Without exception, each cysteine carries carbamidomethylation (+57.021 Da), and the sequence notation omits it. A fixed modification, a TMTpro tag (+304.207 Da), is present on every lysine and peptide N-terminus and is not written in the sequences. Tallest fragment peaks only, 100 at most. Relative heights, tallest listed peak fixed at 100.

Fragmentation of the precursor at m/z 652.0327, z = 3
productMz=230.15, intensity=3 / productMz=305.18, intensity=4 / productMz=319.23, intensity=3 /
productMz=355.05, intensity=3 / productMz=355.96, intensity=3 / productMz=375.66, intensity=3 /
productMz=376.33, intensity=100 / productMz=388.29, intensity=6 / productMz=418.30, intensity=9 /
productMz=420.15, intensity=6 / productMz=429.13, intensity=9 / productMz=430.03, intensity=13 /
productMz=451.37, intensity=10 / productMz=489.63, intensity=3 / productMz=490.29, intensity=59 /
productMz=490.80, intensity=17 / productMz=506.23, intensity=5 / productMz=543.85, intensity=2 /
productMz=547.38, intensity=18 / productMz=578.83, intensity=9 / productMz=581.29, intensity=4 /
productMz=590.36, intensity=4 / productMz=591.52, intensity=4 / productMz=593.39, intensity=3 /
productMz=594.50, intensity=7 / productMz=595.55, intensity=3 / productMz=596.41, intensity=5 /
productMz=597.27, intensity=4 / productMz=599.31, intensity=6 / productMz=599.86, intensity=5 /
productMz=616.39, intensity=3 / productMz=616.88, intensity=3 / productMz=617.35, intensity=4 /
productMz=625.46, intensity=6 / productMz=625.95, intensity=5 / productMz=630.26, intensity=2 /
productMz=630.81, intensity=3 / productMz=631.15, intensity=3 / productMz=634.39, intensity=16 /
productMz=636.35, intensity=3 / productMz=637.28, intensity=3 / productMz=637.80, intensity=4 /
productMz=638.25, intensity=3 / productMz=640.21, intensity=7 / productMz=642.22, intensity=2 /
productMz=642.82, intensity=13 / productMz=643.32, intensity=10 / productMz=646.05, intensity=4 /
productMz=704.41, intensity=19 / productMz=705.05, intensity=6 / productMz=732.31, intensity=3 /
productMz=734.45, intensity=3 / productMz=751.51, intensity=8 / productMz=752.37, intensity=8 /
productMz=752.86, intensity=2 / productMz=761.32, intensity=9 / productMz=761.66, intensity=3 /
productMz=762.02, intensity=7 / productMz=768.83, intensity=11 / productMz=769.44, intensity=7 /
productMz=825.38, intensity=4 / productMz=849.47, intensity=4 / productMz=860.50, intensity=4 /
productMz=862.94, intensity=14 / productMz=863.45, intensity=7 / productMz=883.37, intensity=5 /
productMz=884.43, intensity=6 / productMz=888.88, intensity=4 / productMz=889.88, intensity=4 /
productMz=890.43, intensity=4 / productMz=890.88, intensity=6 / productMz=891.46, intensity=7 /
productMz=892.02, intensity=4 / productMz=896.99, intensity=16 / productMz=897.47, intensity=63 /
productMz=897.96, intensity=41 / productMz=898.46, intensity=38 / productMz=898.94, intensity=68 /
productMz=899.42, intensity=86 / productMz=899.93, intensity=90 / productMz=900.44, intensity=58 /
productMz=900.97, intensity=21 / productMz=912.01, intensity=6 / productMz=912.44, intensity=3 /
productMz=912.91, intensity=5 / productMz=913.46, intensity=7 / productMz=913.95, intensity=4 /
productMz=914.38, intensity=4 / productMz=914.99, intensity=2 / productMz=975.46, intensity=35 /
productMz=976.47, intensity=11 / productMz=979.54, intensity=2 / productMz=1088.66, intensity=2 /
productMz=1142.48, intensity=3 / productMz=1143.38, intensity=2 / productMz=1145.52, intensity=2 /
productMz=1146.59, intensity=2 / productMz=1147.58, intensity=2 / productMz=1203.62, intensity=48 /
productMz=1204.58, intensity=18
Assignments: y1 +K (451.37), y4 +GSR (751.51), y4(2+) (376.33), y6 +ID (979.54), y6(2+) (490.29), y11(2+) (768.83), b1 +L (418.30), b2 +E (547.38), b4 +GQ (732.31), b5 +Q (860.50), b6 +D (975.46), b7 +I (1088.66), b8 +D (1203.62), y10(2+) or a4 (704.41), b6+i (976.47), b8+i (1204.58)
Peptide: LEGQQDIDGSRK
Match confidence: secure, 99%
Modifications: only the fixed ones
Monoisotopic mass: 1953.0776 Da
Precursor error: -0.7 ppm
Matched intensity: 29%
Backbone bonds with an ion: 8 of 11
Stretches of unproven order: G3-Q4, G9-R11

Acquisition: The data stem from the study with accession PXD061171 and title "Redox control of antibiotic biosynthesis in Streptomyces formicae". The sample originates from Streptomyces formicae. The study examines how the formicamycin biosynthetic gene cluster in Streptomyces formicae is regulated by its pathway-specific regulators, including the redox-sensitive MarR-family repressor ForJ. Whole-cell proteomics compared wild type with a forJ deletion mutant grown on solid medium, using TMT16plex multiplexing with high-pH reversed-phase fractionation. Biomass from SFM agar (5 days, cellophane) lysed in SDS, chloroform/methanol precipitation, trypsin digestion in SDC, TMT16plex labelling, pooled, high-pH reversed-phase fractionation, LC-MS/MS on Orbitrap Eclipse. Recorded for this sample: material: whole-cell biomass; medium: SFM agar; time: 5 days growth. Cleavage enzyme: trypsin. Acquisition details: instrument Orbitrap Eclipse, fragmentation CID. Fragment m/z values are accurate only to about 0.5.